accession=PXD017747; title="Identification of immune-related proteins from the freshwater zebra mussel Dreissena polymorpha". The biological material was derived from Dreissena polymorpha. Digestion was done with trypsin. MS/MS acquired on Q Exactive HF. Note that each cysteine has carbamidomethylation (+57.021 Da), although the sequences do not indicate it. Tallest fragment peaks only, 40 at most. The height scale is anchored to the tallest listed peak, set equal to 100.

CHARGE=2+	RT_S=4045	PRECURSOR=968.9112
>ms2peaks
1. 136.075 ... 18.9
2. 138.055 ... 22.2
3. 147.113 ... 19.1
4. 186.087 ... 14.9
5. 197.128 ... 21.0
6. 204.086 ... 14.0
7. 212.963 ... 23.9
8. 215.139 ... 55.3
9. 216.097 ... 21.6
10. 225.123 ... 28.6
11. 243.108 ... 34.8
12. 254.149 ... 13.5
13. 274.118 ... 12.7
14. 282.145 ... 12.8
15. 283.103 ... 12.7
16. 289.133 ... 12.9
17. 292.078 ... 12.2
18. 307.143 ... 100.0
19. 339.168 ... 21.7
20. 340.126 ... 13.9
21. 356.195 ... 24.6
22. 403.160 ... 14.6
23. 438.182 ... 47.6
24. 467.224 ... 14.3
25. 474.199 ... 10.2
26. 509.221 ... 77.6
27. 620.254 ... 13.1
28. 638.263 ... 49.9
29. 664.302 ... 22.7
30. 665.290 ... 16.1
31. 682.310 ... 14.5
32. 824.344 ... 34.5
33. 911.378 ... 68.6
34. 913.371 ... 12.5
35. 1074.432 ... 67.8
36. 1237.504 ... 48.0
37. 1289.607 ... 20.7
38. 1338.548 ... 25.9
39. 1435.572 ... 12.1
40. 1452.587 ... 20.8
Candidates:
1) ELGGQNTYYSWEAMCK, probability 0.99
PTMs: only the fixed ones; Elemental formula: C84H121N21O28S2; Theoretical neutral mass: 1935.8131 Da; Mass error: -2.7 ppm; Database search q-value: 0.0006; Source protein: Uncharacterized protein (DPMN_045243, A0A9D4D5V9); Protein positions: 101-116; Residues whose order the peaks leave open: E1-Q5
Peaks accounted for: 136.08: immonium Y | 147.11: y1 | 186.09: int(GQ) | 215.14: a2 | 216.10: int(NT) | 225.12: b2-H2O | 243.11: int(QN) | 274.12: int(SW) | 282.15: b3-H2O | 289.13: y2-H2O | 292.08: int(MC) | 307.14: y2 | 339.17: b4-H2O | 356.20: int(LGGQ) | 403.16: int(SWE) | 438.18: y3 | 467.22: b5-H2O | 474.20: int(SWEA) | 509.22: y4 | 620.25: y5-H2O | 638.26: y5 | 682.31: b7-H2O | 824.34: y6 | 911.38: y7 | 1074.43: y8 | 1237.50: y9 | 1338.55: y10 | 1435.57: y11-NH3 | 1452.59: y11